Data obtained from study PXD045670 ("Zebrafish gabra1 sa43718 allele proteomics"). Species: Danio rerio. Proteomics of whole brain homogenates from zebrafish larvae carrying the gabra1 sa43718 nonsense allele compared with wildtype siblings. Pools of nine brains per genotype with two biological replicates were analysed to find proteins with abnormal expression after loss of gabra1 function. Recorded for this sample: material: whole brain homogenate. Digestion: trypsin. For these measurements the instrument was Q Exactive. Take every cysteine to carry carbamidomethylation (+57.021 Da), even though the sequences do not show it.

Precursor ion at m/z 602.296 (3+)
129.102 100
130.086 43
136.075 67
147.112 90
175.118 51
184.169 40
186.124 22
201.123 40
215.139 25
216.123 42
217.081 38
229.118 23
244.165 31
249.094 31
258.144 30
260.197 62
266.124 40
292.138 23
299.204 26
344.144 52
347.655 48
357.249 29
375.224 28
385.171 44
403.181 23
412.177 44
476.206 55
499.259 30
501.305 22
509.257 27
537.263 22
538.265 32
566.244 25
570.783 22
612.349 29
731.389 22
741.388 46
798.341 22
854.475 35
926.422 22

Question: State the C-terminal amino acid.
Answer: Lysine [K].

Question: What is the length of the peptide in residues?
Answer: The peptide is 14 residues long.

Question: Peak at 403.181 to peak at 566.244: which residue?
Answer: They sit 163.063 apart, and that matches tyrosine (Y) (residue mass 163.063).

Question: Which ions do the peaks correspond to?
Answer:
y1 +K: 147.112
y4 +SHQ: 499.259
y5 +L: 612.349
y6 +E: 741.388
y7 +L: 854.475
b2 +HQ: 266.124
b3 +H: 403.181
b4 +Y: 566.244
b5(2+) +Q: 347.655
b6(2+) +E: 412.177
b7(2+) +Q: 476.206
y1-18: 129.102
y1-17: 130.086
y2-17: 258.144
b2-17: 249.094
b3-18: 385.171
internal LS: 201.123
imm Y: 136.075

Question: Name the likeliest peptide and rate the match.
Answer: HQHYQEQLELSHQK
How sure: near certain

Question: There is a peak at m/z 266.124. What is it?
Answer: The m/z 266.124 peak is b2, meaning the first 2 residues (HQ), charge 1+.